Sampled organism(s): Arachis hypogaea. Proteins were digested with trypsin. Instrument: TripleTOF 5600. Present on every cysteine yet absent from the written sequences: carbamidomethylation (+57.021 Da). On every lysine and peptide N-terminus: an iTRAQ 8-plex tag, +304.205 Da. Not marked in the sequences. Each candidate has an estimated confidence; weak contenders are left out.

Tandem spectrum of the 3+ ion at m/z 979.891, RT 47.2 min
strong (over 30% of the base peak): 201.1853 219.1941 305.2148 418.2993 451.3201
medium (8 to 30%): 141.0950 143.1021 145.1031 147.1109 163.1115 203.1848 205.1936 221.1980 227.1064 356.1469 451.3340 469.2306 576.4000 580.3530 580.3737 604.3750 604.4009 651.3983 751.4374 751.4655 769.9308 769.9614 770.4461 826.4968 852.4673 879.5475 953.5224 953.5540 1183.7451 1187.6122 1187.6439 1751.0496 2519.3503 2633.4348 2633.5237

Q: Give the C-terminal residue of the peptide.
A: Lysine [K].

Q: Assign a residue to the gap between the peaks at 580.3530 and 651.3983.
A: A residue mass of 71.0371, that of alanine (A), matches the observed gap of 71.0453.

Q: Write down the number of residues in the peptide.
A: It has 17 residues.

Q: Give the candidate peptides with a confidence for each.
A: LWFKPEELVSFTSNAEK [99%]

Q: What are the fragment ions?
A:
ion	m/z
b1	418.2993
tag ion	305.2148
y1	451.3201
PEE internal	356.1469
b4	1183.7451
b3	751.4374
y6	953.5224
b2	604.3750
b9	1751.0496
y3	651.3983
b8^2+	826.4968
y5	852.4673
y2	580.3530
b7^2+	769.9308
PEEL internal	469.2306
y8	1187.6122

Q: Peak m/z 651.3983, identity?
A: At m/z 651.3983: y3, corresponding to the last 3 residues (AEK), charge 1+.

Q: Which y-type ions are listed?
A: y1, y2, y3, y5, y6 and y8.